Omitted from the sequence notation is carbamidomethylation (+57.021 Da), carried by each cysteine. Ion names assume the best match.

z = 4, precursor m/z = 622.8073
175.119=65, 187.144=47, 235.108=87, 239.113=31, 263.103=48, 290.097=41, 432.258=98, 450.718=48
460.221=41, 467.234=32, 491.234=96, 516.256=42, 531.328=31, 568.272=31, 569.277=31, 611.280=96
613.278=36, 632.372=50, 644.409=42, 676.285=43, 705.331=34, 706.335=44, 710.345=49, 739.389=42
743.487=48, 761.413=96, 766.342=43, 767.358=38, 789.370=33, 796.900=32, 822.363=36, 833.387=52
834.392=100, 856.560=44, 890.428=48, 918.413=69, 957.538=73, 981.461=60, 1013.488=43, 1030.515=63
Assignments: y1 +R (175.119), y4 +SGL (432.258), y5 +V (531.328), y6 +T (632.372), y7 +E (761.413), y9 +PV (957.538), y14^2 (739.389), y15^2 +D (796.900), b2 +TH (239.113), b6 (611.280), b7 +V (710.345), b8 +G (767.358), b15^2 (766.342)
Peptide call: THDSIGVGEDGPTHQPVETVSGLR
Chance of being right: 99%
Modified residues: none; Elemental formula: C104H166N32O39; Precursor mass error: +0.4 ppm; Matched intensity: 36%; Bond coverage: 12 of 23; Protein: transketolase (Esi_0002_0327, D7FQF5); Protein positions: 527-550; Species: Ectocarpus siliculosus; Cleavage: one end was not made by the enzyme; Order taken from the database: T1-H2, D3-G6, G11-Q15, P16-V17, S21-L23

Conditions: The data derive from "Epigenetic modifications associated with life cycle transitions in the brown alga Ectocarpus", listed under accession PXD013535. The sample material stems from Ectocarpus siliculosus. Experimental condition: strain: Ec32; material: histones from isolated nuclei; extract: acid-extracted histones, SDS-PAGE gel band, protease digest. Proteins were subjected to digestion with trypsin. Acquired on Q Exactive HF-X with HCD.